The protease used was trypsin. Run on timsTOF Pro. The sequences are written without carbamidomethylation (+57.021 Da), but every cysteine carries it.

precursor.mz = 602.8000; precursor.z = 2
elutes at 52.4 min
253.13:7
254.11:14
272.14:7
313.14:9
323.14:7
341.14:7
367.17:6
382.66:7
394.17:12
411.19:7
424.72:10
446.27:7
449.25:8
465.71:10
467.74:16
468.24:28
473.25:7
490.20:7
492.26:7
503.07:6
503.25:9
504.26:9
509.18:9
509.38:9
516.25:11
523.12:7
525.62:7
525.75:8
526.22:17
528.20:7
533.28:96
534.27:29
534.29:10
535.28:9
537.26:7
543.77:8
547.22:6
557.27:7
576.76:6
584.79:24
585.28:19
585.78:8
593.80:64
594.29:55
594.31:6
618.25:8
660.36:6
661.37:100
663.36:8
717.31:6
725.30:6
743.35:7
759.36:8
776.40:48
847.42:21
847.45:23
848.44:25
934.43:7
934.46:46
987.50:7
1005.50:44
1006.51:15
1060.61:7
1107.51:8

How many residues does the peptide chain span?
Its length is 11 residues.

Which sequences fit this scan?
QAASADKPNFR
Reliability: 99%

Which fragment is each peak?
y4 at 533.28; y5 at 661.37; y6 at 776.40; y7 at 847.42; y8 at 934.46; y8++ at 467.74; y9 at 1005.50; y9++ at 503.25; y4-NH3 at 516.25; y6-NH3 at 759.36; y9-H2O at 987.50; b3-H2O at 253.13; b3-NH3 at 254.11; b4-NH3 at 341.14; b5-H2O at 411.19; b6-H2O at 526.22; prec-H2O++ at 593.80; prec-NH3++ at 594.29